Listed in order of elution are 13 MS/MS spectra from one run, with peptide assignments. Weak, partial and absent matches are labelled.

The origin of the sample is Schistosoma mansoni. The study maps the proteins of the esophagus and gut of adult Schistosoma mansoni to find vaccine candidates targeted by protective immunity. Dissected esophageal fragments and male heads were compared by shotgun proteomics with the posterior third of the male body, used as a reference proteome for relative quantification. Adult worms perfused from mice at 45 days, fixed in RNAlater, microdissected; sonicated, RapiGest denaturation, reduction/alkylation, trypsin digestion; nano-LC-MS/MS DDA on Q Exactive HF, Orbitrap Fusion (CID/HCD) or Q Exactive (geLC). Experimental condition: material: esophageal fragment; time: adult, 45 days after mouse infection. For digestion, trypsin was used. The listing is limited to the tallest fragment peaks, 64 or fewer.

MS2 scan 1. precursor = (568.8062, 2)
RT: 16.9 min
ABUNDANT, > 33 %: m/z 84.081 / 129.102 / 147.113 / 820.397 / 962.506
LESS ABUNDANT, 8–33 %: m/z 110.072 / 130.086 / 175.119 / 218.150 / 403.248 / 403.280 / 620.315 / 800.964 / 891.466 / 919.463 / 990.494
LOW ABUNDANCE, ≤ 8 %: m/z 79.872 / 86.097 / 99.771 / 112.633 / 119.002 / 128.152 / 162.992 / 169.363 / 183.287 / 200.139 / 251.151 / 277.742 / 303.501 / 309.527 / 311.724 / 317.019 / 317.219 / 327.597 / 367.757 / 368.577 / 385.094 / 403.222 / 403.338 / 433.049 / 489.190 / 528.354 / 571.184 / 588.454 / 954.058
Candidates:
- (+57.02)-KRYDAEVAK (55%)
- K(+57.02)RYDAEVAK (15%)
- something else (30%)
Interpreted peaks, assuming the first:
84.08  immonium K-NH3
129.10  y1-H2O+
130.09  y1-NH3+
147.11  y1+
200.14  y2-H2O+
218.15  y2+
317.22  y3+
620.32  b4+
820.40  b6+
891.47  a7+
919.46  b7+
962.51  a8+
990.49  b8+

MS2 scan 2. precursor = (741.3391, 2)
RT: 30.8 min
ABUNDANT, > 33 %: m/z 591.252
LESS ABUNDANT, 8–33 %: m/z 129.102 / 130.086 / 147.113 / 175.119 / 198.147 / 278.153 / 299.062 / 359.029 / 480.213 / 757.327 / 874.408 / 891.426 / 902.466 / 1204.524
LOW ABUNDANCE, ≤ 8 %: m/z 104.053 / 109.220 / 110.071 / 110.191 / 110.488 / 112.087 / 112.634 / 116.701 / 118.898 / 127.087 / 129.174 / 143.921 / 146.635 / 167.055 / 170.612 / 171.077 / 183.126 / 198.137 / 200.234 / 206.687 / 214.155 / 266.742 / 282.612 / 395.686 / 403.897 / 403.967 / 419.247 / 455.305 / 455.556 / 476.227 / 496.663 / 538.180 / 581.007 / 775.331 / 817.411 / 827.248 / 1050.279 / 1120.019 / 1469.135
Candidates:
- (+57.02)-RFDDPSVQSDMK (70%)
- something else (30%)
Interpreted peaks:
104.05  immonium M
112.09  immonium R-NH3
129.10  y1-H2O+
130.09  y1-NH3+
147.11  y1+
278.15  y2+
476.23  b3+
480.21  y4+
591.25  b4+
757.33  b6-H2O+
775.33  b6+
874.41  b7+
891.43  y8+
1204.52  b10+

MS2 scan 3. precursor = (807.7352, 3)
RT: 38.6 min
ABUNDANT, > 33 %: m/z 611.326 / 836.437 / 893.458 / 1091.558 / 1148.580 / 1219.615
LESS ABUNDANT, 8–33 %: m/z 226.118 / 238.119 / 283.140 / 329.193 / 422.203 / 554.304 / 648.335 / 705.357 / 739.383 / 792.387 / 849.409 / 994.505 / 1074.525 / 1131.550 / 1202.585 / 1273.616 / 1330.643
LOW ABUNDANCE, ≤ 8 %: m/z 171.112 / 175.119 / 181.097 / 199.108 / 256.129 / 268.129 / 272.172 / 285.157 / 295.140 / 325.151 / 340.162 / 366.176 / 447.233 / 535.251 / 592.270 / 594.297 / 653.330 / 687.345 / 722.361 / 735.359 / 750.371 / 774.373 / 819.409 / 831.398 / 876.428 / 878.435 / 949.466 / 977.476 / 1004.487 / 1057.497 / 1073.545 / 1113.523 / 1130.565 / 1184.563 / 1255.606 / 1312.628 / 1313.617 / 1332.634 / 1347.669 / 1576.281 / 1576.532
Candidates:
- GPP(+15.99)GPP(+15.99)GLSGPQGAAGPTGPQGPQGPR (70%)
- something else (30%)
Interpreted peaks:
171.11  int GL
175.12  y1+
181.10  int PT-H2O
199.11  int PT
226.12  int PQ
238.12  int GPT-H2O
256.13  int GPT
268.13  b3+
272.17  y2+
283.14  int GPQ
325.15  b4+
329.19  y3+
340.16  int GPQG
422.20  b5+
447.23  y9++
535.25  b6+
554.30  y5+
592.27  b7+
594.30  y6-NH3+
611.33  y6+
687.35  b8-H2O+
705.36  b8+
722.36  y7-NH3+
739.38  y7+
774.37  b9-H2O+
792.39  b9+
819.41  y8-NH3+
831.40  b10-H2O+
836.44  y8+
849.41  b10+
876.43  y9-NH3+
893.46  y9+
977.48  y10-NH3+
994.51  y10+
1057.50  b12-NH3+
1073.55  y11-H2O+
1074.53  b12+
1091.56  y11+
1113.52  b13-H2O+
1130.57  y12-H2O+
1131.55  b13+
1148.58  y12+
1184.56  b14-H2O+
1202.59  b14+
1219.62  y13+
1255.61  b15-H2O+
1273.62  b15+
1312.63  b16-H2O+
1313.62  b16-NH3+
1330.64  b16+
1347.67  y15+

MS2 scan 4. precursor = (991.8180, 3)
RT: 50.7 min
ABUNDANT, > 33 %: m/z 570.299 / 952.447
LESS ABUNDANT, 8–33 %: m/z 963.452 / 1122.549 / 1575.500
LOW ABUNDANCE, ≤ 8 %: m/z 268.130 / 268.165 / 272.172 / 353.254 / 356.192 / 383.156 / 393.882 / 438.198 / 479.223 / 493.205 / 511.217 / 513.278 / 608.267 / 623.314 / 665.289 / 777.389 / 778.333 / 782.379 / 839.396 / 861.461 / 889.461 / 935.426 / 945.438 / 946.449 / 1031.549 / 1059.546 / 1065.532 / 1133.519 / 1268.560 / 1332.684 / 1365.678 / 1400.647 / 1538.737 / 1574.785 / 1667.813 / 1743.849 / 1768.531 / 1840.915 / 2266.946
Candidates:
- GLQGPP(+15.99)GPGGEP(+15.99)GPP(+15.99)GPSGPLGIP(+15.99)GPDGPSGPR (65%)
- something else (35%)
Interpreted peaks:
268.13  int GPP(+15.99)
268.17  int GPL
272.17  y2+
356.19  b4+
383.16  int P(+15.99)GPD
438.20  int P(+15.99)GPP(+15.99)G
479.22  int PP(+15.99)GPGG
511.22  int P(+15.99)GPGGE
513.28  y5+
570.30  y6+
623.31  b7+
777.39  b9+
782.38  y8+
839.40  y9+
935.43  y10-NH3+
945.44  b11-H2O+
952.45  y10+
963.45  b11+
1065.53  y11+
1122.55  y12+
1133.52  b13+
1332.68  y14+
1400.65  b16+
1743.85  y19+
1840.92  y20+

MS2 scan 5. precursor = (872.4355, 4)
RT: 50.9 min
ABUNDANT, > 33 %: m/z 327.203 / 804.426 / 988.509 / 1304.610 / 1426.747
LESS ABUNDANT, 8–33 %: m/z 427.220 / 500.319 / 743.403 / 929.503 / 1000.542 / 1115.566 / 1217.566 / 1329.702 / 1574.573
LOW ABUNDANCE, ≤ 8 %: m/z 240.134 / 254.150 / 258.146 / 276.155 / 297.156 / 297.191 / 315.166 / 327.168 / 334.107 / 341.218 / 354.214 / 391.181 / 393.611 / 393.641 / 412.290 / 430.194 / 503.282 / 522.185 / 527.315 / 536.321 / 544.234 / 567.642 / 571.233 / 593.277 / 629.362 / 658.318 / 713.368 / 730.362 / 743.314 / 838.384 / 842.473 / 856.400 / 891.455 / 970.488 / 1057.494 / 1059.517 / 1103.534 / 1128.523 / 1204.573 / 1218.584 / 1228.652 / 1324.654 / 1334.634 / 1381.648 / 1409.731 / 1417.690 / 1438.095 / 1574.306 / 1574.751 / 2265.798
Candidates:
- LGGSGC(+57.02)GPVAPKPNVTSSMDFPTLDASVNEPQKK via the M+1 peak (85%)
- something else (15%)
Interpreted peaks:
240.13  int ASV-H2O
254.15  int GPV
258.15  int ASV
297.16  b4-H2O+
297.19  int APK
315.17  b4+
334.11  int SMD
354.21  int PQK
427.22  int PTLD
430.19  int SVNE
500.32  y4+
536.32  int PKPNV
571.23  b7-H2O+
629.36  y5+
743.40  y6+
838.38  b10-H2O+
842.47  y7+
856.40  b10+
929.50  y8+
1000.54  y9+
1115.57  y10+
1228.65  y11+
1329.70  y12+
1409.73  y13-NH3+
1426.75  y13+

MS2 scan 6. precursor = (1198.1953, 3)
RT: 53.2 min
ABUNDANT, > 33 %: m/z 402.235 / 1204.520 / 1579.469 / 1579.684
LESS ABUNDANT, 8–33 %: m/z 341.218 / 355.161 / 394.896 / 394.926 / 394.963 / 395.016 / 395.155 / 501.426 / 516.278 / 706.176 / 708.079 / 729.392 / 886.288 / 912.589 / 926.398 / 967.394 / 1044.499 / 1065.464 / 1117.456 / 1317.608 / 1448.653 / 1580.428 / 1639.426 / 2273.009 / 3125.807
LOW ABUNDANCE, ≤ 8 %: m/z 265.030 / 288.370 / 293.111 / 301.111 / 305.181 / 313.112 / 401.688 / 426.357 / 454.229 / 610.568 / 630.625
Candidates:
- DTNPQEVGSHWSSSGLNGEYEIC(+57.02)DAENVNPGTK via the M+1 peak (80%)
- DTNPQEVGSHWSSSGLN(+0.98)GEYEIC(+57.02)DAENVNPGTK (10%)
Interpreted peaks, assuming the first:
305.18  y3+
313.11  b3-H2O+
355.16  int PQE
402.24  y4+
454.23  int PQEV
516.28  y5+
729.39  y7+
1044.50  y10+
1065.46  b10+
1204.52  y11+
1317.61  y12+

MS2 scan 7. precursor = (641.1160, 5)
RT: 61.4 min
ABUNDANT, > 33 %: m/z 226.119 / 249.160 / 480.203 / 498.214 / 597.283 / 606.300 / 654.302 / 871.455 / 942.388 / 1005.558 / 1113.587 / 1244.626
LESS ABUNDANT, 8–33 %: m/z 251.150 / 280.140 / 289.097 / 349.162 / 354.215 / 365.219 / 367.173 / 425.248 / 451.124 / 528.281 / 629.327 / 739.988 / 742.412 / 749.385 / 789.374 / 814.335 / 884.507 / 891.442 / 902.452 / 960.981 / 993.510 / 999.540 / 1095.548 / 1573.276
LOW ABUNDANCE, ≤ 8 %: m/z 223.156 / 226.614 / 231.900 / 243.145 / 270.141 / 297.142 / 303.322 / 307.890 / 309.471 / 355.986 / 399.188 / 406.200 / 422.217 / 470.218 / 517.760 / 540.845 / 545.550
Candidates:
- AHASMVGC(+57.02)QLPQKAC(+57.02)GFLMNKELTYFAK via the M+1 peak (95%)
Interpreted peaks:
226.12  int PQ
243.15  int NK
280.14  b3+
289.10  int C(+57.02)Q
349.16  b4-H2O+
354.22  int PQK
365.22  y3+
367.17  b4+
425.25  int PQKA
470.22  a5+
480.20  b5-H2O+
498.21  b5+
528.28  y4+
597.28  b6+
629.33  y5+
654.30  b7+
742.41  y6+
814.34  b8+
871.46  y7+
942.39  b9+
960.98  y16++
999.54  y8+
1113.59  y9+
1244.63  y10+

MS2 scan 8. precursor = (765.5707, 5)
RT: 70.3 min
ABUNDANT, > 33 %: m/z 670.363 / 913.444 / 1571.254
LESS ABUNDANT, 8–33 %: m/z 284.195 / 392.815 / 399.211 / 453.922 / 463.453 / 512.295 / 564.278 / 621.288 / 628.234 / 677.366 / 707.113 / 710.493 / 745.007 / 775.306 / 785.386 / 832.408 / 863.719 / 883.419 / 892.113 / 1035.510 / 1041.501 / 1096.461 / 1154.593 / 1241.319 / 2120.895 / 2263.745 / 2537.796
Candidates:
- LLTEAFTC(+57.02)RPDVTYLNPDWDNFIQQDGTISHR via the M+1 peak (55%)
- something else (45%)
Interpreted peaks:
399.21  y3+
512.30  y4+
628.23  int PDWDN
670.36  y6+
775.31  int PDWDNF
785.39  y7+
913.44  y8+
1041.50  y9+
1154.59  y10+

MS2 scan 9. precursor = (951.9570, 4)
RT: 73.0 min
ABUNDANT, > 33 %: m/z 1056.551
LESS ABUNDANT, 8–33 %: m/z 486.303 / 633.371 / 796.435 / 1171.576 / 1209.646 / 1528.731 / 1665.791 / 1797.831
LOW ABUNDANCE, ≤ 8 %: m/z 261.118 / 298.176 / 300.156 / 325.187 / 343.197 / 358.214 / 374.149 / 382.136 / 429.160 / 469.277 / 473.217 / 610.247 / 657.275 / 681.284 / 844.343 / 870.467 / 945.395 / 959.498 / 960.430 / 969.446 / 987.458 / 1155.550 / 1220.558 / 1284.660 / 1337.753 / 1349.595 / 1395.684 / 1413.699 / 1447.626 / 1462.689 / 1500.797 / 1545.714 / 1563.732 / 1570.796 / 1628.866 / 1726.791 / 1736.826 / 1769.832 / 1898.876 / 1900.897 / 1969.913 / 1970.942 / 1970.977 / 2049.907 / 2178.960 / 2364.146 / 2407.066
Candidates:
- AVATPESDIDRFPYELTYAHDELDPYYFPTLR (90%)
Interpreted peaks:
325.19  b4-H2O+
343.20  b4+
382.14  int HDE
429.16  int PESD
469.28  y4-NH3+
473.22  int TYAH
486.30  y4+
633.37  y5+
657.28  int PESDID
796.44  y6+
959.50  y7+
1056.55  y8+
1171.58  y9+
1284.66  y10+
1395.68  y11-H2O+
1413.70  y11+
1528.73  y12+
1545.71  b14-NH3+
1665.79  y13+
1736.83  y14+

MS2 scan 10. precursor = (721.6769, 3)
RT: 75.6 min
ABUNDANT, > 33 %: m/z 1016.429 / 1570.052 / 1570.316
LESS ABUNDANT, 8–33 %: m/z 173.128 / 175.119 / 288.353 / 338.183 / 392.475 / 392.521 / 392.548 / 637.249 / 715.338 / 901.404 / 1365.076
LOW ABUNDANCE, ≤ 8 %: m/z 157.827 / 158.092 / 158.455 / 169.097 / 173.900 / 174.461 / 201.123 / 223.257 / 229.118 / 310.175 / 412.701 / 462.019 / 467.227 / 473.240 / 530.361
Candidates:
- TVTC(+57.02)PFIDVIDADTFEYR via the M+1 peak (90%)
Interpreted peaks:
158.09  y1-NH3+
173.13  a2+
175.12  y1+
201.12  b2+
338.18  y2+
467.23  y3+
473.24  int PFID
715.34  y5+
901.40  y7+
1016.43  y8+

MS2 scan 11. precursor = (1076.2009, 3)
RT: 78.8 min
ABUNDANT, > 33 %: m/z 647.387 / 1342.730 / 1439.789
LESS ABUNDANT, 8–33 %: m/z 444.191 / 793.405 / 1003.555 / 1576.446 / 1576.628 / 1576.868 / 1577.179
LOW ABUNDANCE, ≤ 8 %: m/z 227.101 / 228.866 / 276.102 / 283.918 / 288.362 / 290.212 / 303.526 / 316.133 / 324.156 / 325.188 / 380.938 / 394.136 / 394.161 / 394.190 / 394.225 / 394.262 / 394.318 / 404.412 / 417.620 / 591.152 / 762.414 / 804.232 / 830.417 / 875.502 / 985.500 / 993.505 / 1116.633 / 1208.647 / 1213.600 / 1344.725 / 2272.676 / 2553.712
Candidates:
- LVGDPNLEFVEMPAM(+15.99)QPPEIQIDPYLVR (40%)
- LVGDPNLEFVEM(+15.99)PAMQPPEIQIDPYLVR (40%)
- LVGDPNLEFVEMP(+15.99)AMQPPEIQIDPYLVR (10%)
Interpreted peaks, assuming the first:
227.10  int PE
276.10  int M(+15.99)Q
316.13  int PAM(+15.99)
324.16  int PPE
325.19  int PNL
444.19  int PAM(+15.99)Q
647.39  y5+
762.41  y6+
875.50  y7+
985.50  b9+
1003.56  y8+
1116.63  y9+
1213.60  b11+
1342.73  y11+
1439.79  y12+

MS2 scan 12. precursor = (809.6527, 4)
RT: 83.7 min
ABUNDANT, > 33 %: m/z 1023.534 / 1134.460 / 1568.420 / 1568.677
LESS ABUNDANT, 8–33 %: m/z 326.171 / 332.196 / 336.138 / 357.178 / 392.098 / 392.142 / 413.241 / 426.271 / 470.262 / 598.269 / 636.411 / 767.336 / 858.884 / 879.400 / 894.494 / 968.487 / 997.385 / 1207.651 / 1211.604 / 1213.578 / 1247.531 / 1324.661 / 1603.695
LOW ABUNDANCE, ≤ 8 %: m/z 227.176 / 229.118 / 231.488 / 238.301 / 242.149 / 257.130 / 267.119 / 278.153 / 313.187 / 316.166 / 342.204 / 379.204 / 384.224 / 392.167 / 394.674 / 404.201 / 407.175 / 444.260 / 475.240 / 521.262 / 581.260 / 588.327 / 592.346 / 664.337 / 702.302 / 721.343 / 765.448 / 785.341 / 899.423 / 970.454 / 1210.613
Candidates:
- KPVTPLEEEIAQAIIDLQIHDDWSDTMK (90%)
Interpreted peaks:
227.18  int II
229.12  int ID
242.15  int LQ
278.15  y2+
313.19  int IAQ
342.20  int IID
357.18  int DLQ
379.20  y3+
384.22  int IAQA
413.24  int AIID
426.27  b4+
470.26  int IDLQ
581.26  y5+
598.27  int PLEEE
636.41  b6+
765.45  b7+
767.34  y6+
858.88  y14++
894.49  b8+
997.39  y8+
1023.53  b9+
1134.46  y9+
1207.65  b11+
1247.53  y10+
1603.70  y13+

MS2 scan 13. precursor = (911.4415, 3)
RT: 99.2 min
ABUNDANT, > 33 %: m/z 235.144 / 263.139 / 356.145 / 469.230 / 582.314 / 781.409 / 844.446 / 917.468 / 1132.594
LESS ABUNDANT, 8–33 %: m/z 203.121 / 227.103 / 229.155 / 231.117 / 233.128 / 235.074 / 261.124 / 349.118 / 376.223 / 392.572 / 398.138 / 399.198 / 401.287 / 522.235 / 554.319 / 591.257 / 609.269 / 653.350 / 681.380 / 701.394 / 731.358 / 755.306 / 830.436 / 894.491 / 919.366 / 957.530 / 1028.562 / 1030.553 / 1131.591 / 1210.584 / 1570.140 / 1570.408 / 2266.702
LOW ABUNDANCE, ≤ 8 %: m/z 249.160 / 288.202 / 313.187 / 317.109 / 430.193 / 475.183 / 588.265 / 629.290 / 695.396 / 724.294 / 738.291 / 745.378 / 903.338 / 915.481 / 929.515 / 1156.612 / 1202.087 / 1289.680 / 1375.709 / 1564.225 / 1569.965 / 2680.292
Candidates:
- VYLPEELLAQLSNDPYFNSM(+15.99)YLP (65%)
- VYLPEELLAQLSNDP(+15.99)YFNSMYLP (20%)
Interpreted peaks, assuming the first:
229.16  y2+
235.14  a2+
263.14  b2+
313.19  int LAQ
317.11  int SND
349.12  int NSM(+15.99)
356.15  int PEE
376.22  b3+
398.14  int SM(+15.99)Y
430.19  int LSND
469.23  int LPEE
522.24  int PYFN
582.31  int PEELL
609.27  int PYFNS
653.35  int PEELLA
731.36  b6+
844.45  b7+
957.53  b8+
1028.56  b9+